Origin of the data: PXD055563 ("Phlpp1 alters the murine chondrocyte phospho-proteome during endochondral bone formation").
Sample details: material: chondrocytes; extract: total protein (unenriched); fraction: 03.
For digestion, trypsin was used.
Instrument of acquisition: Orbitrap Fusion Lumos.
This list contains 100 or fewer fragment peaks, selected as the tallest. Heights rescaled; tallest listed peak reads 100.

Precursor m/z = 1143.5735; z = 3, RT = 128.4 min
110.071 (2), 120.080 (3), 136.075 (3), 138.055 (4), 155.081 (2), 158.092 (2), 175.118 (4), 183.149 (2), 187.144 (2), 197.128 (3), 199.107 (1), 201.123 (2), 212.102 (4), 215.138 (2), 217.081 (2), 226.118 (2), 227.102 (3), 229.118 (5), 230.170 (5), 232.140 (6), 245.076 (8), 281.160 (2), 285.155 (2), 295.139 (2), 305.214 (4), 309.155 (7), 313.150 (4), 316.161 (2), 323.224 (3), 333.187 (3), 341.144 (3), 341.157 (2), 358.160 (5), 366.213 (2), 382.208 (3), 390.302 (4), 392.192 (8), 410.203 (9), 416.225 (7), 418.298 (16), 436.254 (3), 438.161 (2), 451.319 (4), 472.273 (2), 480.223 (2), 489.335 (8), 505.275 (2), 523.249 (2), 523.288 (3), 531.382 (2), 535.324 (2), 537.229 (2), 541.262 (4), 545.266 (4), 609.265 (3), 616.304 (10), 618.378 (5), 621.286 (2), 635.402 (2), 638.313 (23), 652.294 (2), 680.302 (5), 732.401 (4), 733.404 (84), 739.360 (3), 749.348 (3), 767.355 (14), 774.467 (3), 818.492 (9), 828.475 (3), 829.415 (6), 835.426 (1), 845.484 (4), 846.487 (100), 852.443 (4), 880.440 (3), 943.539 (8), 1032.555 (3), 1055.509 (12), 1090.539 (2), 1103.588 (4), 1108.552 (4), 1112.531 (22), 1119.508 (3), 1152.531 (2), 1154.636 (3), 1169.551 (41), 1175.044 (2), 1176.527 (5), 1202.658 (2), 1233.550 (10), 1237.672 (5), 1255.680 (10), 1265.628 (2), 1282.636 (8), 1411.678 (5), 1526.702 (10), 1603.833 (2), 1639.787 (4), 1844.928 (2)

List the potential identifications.
[TMTpro]-LAEDLPPNTLDELIDELGGPENVAEM[Oxidation]TGR, firm

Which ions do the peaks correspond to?
846.487: b5, 733.404: b4, 1169.551: y12-CH4SO, 638.313: int(PPNTLD), 1112.531: y11-CH4SO, 418.298: b1, 1055.509: y10-CH4SO, 1526.702: y15-CH4SO, 1255.680: b9, 1233.550: y12, 616.304: y6-CH4SO, 818.492: a5, 410.203: int(PPNT), 489.335: b2, 1282.636: y13-CH4SO, 943.539: b6, 245.076: int(ED), 416.225: y4-CH4SO, 309.155: int(PPN), 829.415: y8-CH4SO, 232.140: y2, 1176.527: y11, 358.160: int(EDL), 1237.672: b9-H2O, 1411.678: y14-CH4SO, 618.378: b3, 680.302: y6, 229.118: int(DL), 305.214: whole tag, 175.118: y1, 1639.787: y16-CH4SO, 545.266: y5-CH4SO, 212.102: int(PN), 313.150: int(PNT), 541.262: int(PNTLD), 390.302: a1, 227.102: int(PE), 197.128: int(TL-H2O), 1119.508: y10, 523.288: int(PPNTL), 333.187: y3, 341.144: int(PEN), 1154.636: b8, 609.265: y5, 828.475: b5-H2O, 316.161: y3-NH3, 215.138: int(TL), 295.139: int(PNT-H2O), 187.144: int(TL-CO), 480.223: y4, 158.092: y1-NH3, 201.123: int(DL-CO), 155.081: int(GP), 285.155: int(NVA), 217.081: int(ED-CO), 199.107: int(PE-CO)

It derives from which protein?
Protein strawberry notch homolog 1 (Sbno1, Q689Z5), residues 862 to 890.

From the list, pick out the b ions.
b1, b2, b3, b4, b5, b6, b8 and b9.

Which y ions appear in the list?
y1, y2, y3, y4, y5, y6, y10, y11 and y12.